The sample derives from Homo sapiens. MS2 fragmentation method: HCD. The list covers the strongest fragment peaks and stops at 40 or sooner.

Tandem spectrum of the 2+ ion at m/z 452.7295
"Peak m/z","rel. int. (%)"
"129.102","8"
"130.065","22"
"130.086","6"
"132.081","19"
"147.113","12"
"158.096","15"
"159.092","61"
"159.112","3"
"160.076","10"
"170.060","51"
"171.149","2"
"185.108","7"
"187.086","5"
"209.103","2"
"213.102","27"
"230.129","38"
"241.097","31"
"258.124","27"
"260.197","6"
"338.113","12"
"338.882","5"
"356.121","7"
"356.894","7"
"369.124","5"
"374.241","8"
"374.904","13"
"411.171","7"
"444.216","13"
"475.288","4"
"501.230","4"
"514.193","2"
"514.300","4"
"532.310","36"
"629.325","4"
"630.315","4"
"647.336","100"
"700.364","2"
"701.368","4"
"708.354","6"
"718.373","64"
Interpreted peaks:
y1-18 129.102
y1-17 130.086
y1 147.113
W immonium 159.092
a2 230.129
b2 258.124
y2 260.197
y3 374.241
p-17^2+ 444.216
y4 475.288
y5-18 514.300
y5 532.310
y6-18 629.325
y6-17 630.315
y6 647.336
y7-18 700.364
y7 718.373
Best match: WADGTNIK, probability 99%
Mods: none; Calculated mass: 903.4450 Da; Mass error: -0.6 ppm; Intensity explained: 60%; Bond coverage: 7 of 7; Residues the ladder does not order: none